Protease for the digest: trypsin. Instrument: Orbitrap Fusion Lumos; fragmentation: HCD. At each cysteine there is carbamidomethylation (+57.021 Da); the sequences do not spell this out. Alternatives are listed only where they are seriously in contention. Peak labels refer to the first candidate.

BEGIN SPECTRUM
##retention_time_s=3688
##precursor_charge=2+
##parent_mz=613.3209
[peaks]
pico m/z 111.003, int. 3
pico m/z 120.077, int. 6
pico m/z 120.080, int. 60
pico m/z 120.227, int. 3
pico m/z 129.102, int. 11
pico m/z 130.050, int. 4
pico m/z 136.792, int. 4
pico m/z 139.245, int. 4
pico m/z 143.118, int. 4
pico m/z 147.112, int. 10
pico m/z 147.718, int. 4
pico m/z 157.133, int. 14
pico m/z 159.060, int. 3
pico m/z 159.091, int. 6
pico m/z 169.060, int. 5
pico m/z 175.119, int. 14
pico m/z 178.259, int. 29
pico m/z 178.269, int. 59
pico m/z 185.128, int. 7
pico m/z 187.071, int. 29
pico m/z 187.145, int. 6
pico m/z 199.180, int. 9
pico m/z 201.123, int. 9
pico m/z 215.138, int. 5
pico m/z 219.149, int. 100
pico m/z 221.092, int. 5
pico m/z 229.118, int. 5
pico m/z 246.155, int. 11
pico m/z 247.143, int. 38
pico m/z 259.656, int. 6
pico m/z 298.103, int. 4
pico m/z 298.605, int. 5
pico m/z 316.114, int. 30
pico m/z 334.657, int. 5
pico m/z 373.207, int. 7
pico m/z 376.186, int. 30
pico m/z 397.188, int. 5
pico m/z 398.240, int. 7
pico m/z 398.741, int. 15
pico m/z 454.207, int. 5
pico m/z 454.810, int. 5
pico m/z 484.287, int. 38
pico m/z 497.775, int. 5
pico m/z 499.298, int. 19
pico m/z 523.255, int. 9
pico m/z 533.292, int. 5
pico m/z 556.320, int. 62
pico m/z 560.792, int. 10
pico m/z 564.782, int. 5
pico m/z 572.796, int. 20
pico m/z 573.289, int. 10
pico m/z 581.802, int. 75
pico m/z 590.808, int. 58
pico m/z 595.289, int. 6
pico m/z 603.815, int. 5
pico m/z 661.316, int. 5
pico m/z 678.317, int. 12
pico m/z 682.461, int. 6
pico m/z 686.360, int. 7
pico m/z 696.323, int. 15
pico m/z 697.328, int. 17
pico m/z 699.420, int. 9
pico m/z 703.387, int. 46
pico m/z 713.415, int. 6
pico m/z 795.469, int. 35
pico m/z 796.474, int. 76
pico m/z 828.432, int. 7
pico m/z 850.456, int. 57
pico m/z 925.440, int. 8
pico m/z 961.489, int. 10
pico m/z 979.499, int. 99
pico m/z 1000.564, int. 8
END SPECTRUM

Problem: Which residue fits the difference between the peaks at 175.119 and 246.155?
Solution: Gap of 71.036 observed, consistent with residue mass 71.037 for alanine (A).

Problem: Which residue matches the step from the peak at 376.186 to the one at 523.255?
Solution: They sit 147.069 apart, and that matches phenylalanine (F) (residue mass 147.068).

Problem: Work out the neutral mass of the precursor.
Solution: By the relation M = (m/z − 1.00728) × 2, M is 1224.627 Da.

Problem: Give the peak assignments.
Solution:
y1 +R: 175.119
y2 +A: 246.155
y5 +PGV: 499.298
y6 +G: 556.320
y7 +F: 703.387
y8 +F: 850.456
y9 +E: 979.499
b2 +FV: 247.143
b3 +E: 376.186
b4 +F: 523.255
y7-17: 686.360
y9-18: 961.489
a2: 219.149
internal VE-28: 201.123
internal VE: 229.118
imm. F: 120.080

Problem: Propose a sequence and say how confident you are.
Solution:
1. FVEFFGPGVAR (99%)

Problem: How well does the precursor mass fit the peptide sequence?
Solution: The calculated m/z is 613.3218, so the error is -1.5 ppm.

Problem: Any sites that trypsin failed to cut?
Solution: Zero.